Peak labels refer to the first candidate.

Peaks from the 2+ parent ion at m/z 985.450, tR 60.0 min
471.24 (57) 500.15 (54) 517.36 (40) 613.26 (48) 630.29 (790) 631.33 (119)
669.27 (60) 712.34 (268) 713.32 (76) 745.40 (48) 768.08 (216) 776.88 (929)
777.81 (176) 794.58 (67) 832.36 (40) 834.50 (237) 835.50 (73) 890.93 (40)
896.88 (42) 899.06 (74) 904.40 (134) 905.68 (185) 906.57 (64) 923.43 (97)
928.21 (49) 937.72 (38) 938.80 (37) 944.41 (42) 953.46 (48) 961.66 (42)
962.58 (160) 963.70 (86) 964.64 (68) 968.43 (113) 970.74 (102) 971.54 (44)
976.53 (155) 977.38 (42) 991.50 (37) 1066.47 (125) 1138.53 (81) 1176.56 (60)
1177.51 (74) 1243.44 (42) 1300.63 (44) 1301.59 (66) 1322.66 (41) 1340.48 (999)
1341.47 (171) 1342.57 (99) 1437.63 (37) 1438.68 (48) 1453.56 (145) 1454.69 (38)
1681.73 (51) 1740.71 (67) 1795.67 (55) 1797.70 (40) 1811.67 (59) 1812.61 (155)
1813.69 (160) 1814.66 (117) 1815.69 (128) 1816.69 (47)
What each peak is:
517.36,y4
630.29,y5
745.40,y6
832.36,y7
1066.47,y9
712.34,y10(2+)
776.88,y11(2+)
834.50,y12(2+)
899.06,y13(2+)
904.40,b5
991.50,b6
1138.53,b7
1340.48,b9
1453.56,b10
1681.73,b11
1795.67,b13
500.15,y4-NH3
768.08,y11-H2O(2+)
1322.66,b9-H2O
976.53,p-H2O(2+)
631.33,y5+i
1341.47,b9+i
1454.69,b10+i
Likeliest peptide: (+42.01)-MEDEK(+229.16)SFSDIC(+125.05)GGR
Estimated confidence: confident
Other candidates: none
PTMs: acetylation on the N-terminus, a TMT 6/10/11-plex tag on K5 and N-ethylmaleimide on C11 | Backbone bonds with an ion: 12 of 13 | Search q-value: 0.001 | Protein: Phosphatidylinositol N-acetylglucosaminyltransferase subunit H (Pigh, Q5M9N4) | Position in protein: 1-14 | Taxon: Mus musculus | Neutral mass: 1968.885 Da | Stretches of unproven order: none

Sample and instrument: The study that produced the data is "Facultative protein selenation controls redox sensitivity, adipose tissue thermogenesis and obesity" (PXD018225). Sample: Mus musculus. The protein sample was treated with trypsin for digestion. Mass spectrometer: LTQ Orbitrap Velos. Fragmentation method: CID. The fragment scans are low resolution (about ±0.5 m/z).